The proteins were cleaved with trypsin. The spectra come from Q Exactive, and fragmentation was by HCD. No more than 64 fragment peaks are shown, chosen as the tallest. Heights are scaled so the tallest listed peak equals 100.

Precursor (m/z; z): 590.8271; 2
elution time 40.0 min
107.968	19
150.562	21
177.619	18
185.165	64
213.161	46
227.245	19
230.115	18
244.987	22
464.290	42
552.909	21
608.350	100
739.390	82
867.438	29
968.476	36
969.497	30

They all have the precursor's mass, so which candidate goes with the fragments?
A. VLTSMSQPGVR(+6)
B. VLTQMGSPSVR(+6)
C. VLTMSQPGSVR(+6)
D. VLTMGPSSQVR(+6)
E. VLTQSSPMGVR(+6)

The peptide is VLTQMGSPSVR(+6) (B). Ion types: b and y; matched: 3 for A, 6 for B, 3 for C, 3 for D and 4 for E.

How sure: firm
Peak labels: y4 = 464.29 | y6 = 608.35 | y7 = 739.39 | y8 = 867.44 | y9 = 968.48 | b2 = 213.16 | a2 = 185.17 | TQ internal = 230.12